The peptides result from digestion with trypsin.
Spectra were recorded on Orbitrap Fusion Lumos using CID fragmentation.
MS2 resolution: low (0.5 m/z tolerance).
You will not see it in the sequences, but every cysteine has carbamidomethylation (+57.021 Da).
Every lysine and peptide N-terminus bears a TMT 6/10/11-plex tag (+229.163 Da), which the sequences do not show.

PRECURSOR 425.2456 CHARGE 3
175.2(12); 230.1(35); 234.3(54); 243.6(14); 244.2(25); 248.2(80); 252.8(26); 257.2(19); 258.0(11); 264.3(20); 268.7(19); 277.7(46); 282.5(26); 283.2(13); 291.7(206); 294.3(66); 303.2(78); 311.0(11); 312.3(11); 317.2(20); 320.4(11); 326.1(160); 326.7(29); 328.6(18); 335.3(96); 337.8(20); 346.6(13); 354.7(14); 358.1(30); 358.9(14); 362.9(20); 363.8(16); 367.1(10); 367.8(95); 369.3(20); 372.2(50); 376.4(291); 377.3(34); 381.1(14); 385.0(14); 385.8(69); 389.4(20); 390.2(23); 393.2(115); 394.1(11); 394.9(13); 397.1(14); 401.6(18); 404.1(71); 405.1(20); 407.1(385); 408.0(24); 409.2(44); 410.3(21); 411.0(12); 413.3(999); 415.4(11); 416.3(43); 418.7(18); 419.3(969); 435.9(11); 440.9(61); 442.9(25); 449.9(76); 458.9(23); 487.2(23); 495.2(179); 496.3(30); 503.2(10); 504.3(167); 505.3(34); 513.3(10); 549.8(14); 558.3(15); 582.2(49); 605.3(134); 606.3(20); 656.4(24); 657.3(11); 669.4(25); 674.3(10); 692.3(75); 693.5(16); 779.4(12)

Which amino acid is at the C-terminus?
K = lysine.

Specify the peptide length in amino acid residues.
It contains 7 residues.

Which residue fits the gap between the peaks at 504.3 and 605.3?
That is a gap of 101.0, so it matches threonine (T) (residue mass 101.0).

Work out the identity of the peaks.
y2: 504.3
y3: 605.3
y4: 692.3
y5++: 390.2
b1: 358.1
b2: 495.2
b2++: 248.2
b3: 582.2
b3++: 291.7
b4: 669.4
b4++: 335.3
b5++: 385.8
y2-NH3: 487.2
b4-H2O++: 326.1
precursor-H2O+++: 419.3
b2 M+1: 496.3
y2 M+1: 505.3
y3 M+1: 606.3
y4 M+1: 693.5

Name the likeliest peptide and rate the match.
* QHSSTQK [high]